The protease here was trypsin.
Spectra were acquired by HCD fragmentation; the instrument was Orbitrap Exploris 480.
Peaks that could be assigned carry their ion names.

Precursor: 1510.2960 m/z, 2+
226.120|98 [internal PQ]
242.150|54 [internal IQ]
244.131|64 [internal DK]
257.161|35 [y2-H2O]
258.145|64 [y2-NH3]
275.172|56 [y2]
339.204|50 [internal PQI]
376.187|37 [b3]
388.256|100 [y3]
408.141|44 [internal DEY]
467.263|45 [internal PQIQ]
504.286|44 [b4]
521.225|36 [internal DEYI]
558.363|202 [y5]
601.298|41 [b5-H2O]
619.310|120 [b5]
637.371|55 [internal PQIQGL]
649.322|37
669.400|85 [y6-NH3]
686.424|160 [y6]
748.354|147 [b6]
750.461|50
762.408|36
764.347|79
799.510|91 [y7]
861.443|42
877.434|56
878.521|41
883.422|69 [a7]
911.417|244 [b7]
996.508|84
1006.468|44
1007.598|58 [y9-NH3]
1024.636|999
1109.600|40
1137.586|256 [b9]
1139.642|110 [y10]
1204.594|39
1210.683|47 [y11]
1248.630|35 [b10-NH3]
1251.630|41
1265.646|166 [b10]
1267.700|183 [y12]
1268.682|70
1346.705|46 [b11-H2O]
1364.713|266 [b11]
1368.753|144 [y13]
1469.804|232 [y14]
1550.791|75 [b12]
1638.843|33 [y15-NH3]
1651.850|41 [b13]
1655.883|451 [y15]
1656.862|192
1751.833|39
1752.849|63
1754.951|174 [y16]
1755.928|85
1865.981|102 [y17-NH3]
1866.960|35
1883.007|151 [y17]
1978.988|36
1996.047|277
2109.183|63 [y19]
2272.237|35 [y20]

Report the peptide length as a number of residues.
A total of 26 residues.

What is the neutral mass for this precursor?
In daltons, 3018.577, from (m/z − 1.00728) × 2.

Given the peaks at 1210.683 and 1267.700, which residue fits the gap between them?
The gap equals 57.017 and corresponds to glycine (G), which has a residue mass of 57.021.

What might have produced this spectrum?
FLDKDEYIIQVWTTGADPQIQGLLQK - 0.99

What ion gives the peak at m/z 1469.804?
You are looking at y14 at m/z 1469.804, which corresponds to the last 14 residues (TTGADPQIQGLLQK), charge 1+.

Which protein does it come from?
Chitooligosaccharidolytic beta-N-acetylglucosaminidase (P49010), residues 439 to 464; it is shared, with other genes numbering 1.